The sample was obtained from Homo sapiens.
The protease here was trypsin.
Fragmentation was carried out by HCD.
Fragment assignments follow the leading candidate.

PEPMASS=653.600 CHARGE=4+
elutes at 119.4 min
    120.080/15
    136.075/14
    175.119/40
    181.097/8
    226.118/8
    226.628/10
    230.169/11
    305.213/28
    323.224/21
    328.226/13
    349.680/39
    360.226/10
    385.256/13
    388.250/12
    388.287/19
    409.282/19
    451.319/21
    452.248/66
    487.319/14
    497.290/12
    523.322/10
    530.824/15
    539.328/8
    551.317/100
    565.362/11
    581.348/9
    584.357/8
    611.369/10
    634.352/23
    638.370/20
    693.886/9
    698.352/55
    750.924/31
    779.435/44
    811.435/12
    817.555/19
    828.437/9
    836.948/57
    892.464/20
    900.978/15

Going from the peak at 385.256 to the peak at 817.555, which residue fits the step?
The interval measures 432.299 and matches lysine (K) with a TMTpro tag, residue mass 432.302.

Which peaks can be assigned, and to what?
y1+ = 175.119; int. PQ = 226.118; cleaved tag = 305.213; y3+ = 385.256; y4++ = 409.282; b1+ = 452.248; b2-CH4SO+ = 487.319; a2+ = 523.322; y7++ = 530.824; b2+ = 551.317; y8++ = 581.348; b3-CH4SO+ = 634.352; y9++ = 638.370; y10-NH3++ = 693.886; b3+ = 698.352; y11++ = 750.924; y12++ = 779.435; b4+ = 811.435; y4+ = 817.555; y13-NH3++ = 828.437; y13++ = 836.948; y14-NH3++ = 892.464; y14++ = 900.978

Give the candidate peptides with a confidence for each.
{"[TMTpro]-M[Oxidation]VM[Oxidation]IQDGPQNTGADK[TMTpro]PLR": "secure, 99%"}

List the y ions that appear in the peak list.
y1, y3, y4, y7, y8, y9, y11, y12, y13 and y14.

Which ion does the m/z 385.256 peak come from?
m/z 385.256 is y3+: the last 3 residues (PLR), charge 1+.

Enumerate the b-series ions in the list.
b1, b2, b3 and b4.

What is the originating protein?
Far upstream element-binding protein 1 (FUBP1, Q96AE4), residues 219 to 236.